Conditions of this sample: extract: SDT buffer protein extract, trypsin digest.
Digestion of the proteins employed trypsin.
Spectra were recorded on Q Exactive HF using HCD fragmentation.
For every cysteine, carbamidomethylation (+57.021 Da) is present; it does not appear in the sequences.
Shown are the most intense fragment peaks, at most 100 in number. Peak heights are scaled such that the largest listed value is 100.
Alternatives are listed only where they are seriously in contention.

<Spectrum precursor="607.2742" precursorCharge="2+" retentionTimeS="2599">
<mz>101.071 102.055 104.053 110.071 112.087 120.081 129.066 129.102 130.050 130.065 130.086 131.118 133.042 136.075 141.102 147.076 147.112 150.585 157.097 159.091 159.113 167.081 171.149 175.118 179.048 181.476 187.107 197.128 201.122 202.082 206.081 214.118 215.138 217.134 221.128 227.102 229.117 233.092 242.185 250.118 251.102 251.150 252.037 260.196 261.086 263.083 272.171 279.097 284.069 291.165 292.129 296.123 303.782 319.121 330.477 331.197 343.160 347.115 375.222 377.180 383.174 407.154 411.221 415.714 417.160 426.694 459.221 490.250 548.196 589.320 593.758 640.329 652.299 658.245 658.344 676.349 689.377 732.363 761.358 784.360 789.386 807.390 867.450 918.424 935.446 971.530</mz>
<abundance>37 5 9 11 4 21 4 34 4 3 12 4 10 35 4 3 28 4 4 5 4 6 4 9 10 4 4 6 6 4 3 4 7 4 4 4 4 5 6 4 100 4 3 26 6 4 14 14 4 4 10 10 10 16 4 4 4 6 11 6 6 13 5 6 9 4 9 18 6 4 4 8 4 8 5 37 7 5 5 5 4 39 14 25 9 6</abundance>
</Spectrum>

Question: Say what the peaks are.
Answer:
- 147.112: y1 +K
- 260.196: y2 +L
- 375.222: y3 +D
- 490.250: y4 +D
- 589.320: y5 +V
- 676.349: y6 +S
- 807.390: y7 +M
- 935.446: y8 +Q
- 279.097: b2 +DY
- 407.154: b3 +Q
- 129.102: y1-H2O
- 130.086: y1-NH3
- 242.185: y2-H2O
- 658.344: y6-H2O
- 789.386: y7-H2O
- 918.424: y8-NH3
- 459.221: y8-H2O^2
- 261.086: b2-H2O
- 251.102: a2
- 159.113: int(SV-CO)
- 187.107: int(SV)
- 201.122: int(DL-CO)
- 229.117: int(DL)
- 292.129: int(YQ)
- 417.160: int(SVDD)
- 101.071: immonium Q
- 104.053: immonium M
- 136.075: immonium Y

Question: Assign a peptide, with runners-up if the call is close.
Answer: DYQMSVDDLK
Certainty: confident, 99%

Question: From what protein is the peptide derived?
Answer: Uncharacterized protein LOC116302625 (LOC116302625, A0A6P8IM05, Actinia tenebrosa), residues 114 to 123.

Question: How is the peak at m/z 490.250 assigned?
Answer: m/z 490.250, ion y4, the last 4 residues (DDLK), charge 1+.

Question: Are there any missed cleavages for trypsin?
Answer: There are none.